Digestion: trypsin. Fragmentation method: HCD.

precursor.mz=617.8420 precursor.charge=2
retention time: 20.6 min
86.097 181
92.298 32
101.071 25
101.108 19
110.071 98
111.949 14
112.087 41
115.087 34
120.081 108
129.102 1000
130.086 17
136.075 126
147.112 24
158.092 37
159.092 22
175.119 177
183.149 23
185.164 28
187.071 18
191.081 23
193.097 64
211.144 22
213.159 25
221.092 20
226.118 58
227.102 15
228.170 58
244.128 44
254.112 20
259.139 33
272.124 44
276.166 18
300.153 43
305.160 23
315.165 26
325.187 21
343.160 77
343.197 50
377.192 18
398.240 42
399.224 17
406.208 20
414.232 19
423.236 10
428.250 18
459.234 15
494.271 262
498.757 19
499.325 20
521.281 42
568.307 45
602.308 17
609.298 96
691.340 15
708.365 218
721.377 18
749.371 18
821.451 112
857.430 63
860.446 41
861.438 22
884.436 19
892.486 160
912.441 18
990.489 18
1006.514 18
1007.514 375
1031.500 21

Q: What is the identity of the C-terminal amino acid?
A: Arginine, symbol R.

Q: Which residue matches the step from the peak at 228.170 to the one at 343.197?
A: The difference is 115.027, which corresponds to aspartate (D), residue mass 115.027.

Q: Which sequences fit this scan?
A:
* VKDAIVDAFTR 0.99

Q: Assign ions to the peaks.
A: 86.097 is immonium L/I, 101.108 is immonium K, 112.087 is immonium R-NH3, 120.081 is immonium F, 158.092 is y1-NH3, 175.119 is y1, 185.164 is int(IV-CO), 187.071 is int(DA), 211.144 is b2-NH3, 213.159 is int(IV), 228.170 is b2, 244.128 is int(KD), 259.139 is y2-NH3, 276.166 is y2, 300.153 is int(DAI), 315.165 is int(KDA), 325.187 is b3-H2O, 343.197 is b3, 399.224 is int(DAIV), 406.208 is y3-NH3, 414.232 is b4, 423.236 is y3, 428.250 is int(KDAI), 494.271 is y4, 568.307 is y10²⁺, 609.298 is y5, 691.340 is y6-NH3, 708.365 is y6, 821.451 is y7, 892.486 is y8, 990.489 is y9-NH3, 1007.514 is y9